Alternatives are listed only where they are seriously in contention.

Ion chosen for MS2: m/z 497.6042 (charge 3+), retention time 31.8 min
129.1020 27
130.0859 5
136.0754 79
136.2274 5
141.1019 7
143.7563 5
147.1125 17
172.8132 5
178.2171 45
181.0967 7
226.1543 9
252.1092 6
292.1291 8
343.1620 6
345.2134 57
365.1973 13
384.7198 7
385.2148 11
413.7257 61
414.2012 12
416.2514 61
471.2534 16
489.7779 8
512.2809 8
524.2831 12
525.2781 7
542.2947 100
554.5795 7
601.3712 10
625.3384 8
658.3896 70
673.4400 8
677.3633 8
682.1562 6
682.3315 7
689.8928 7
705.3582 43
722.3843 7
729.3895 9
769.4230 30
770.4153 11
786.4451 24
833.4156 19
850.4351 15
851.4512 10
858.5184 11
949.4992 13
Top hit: KPSSAAYQK[GG]APTK
Match confidence: 99%
Other possibilities: none
Elemental formula: C65H107N19O21
Precursor mass error: +1.3 ppm
Source protein: Syndecan-2 (SDC2, P34741)
Protein's organism: Homo sapiens
Measured neutral mass: 1489.791 Da
Explained peaks: 129.1020 -> y1-H2O, 130.0859 -> y1-NH3, 136.0754 -> imm Y, 147.1125 -> y1, 226.1543 -> b2, 292.1291 -> internal YQ, 343.1620 -> internal PSSA, 345.2134 -> y3, 384.7198 -> y6-H2O(2+), 385.2148 -> y6-NH3(2+), 414.2012 -> internal PSSAA, 416.2514 -> y4, 471.2534 -> b5, 512.2809 -> internal K[GG]APT, 524.2831 -> b6-H2O, 542.2947 -> b6, 658.3896 -> y5, 677.3633 -> a7, 705.3582 -> b7, 769.4230 -> y6-NH3, 786.4451 -> y6, 833.4156 -> b8, 949.4992 -> y7

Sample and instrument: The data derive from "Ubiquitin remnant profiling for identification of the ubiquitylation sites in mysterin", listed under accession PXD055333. Species of origin: Homo sapiens. Recorded for this sample: strain: HEK293T; material: cells; extract: K-ε-GG ubiquitin remnant peptide enrichment. The sample was digested using trypsin. Mass spectrometer: Orbitrap Fusion Lumos. Fragmentation method: HCD.